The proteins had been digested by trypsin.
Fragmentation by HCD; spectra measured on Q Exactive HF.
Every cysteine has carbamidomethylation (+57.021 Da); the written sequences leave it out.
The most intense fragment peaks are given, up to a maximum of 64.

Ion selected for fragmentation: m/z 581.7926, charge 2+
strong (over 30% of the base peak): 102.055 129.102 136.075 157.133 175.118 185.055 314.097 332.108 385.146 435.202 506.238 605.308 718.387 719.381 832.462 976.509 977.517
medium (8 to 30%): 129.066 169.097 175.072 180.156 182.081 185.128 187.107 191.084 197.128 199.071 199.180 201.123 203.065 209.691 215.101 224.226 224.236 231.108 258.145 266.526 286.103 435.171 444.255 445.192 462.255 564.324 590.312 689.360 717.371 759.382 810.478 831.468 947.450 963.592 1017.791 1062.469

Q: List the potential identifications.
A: DSELIVACQK (confidence 99%)

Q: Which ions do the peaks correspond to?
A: 314.097 is b3-H2O, 718.387 is y6, 605.308 is y5, 332.108 is b3, 506.238 is y4, 435.202 is y3, 185.055 is b2-H2O, 129.102 is y1-H2O, 102.055 is imm. E, 831.468 is y7, 175.072 is a2, 203.065 is b2, 258.145 is y2-NH3, 445.192 is b4

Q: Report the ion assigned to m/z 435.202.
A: You are looking at y3 at m/z 435.202, which corresponds to the last 3 residues (CQK), charge 1+.

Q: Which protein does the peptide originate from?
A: Rhodanese-like domain-containing protein 11, chloroplastic (STR11, Q0WWT7, Arabidopsis thaliana), residues 177 to 186; the same sequence is also encoded elsewhere (other genes: 2).

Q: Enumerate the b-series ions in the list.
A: b2, b3 and b4.

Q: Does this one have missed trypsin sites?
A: Missed sites: 0.